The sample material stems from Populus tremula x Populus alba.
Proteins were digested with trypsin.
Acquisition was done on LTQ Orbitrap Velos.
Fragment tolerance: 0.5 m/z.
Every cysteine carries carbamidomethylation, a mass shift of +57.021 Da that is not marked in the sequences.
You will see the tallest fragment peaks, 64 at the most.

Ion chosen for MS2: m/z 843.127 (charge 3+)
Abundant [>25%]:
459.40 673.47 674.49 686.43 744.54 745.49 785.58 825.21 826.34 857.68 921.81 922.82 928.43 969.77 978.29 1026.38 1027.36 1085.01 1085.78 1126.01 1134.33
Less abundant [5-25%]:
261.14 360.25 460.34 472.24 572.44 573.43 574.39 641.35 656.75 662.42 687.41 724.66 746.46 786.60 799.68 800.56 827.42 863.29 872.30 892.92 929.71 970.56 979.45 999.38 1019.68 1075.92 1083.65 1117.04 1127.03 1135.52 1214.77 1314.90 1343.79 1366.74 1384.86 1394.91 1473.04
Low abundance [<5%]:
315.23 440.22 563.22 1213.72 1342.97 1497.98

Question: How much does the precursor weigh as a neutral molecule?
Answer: First m/z − 1.00728, then × 3: 2526.359 Da.

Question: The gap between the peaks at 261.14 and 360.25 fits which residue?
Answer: The peaks are 99.11 apart, matching valine (V) with residue mass 99.07.

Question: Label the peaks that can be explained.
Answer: 261.14: y2+ +NK; 360.25: y3+ +V; 459.40: y4+ +V; 572.44: y5+ +L; 673.47: y6+ +T; 744.54: y7+ +A; 857.68: y8+ +L; 1314.90: y12+; 872.30: y16++; 921.81: y17++ +V; 978.29: y18++ +I; 1126.01: y21++ +PVV; 573.43: b6+; 686.43: b7+ +I; 785.58: b8+ +V; 1213.72: b12+; 892.92: b17++; 928.43: b18++ +A; 1085.01: b21++ +TLV; 1134.33: b22++ +V; 1083.65: b11-NH3+; 969.77: b19-H2O++; 1026.38: b20-H2O++; 1075.92: b21-H2O++; 460.34: y4+ M+1; 574.39: b6+ M+1; 674.49: y6+ M+1; 687.41: b7+ M+1; 786.60: b8+ M+1

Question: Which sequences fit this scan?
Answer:
1. GGYPVVIVAEDIEQEALATLVVNK - confident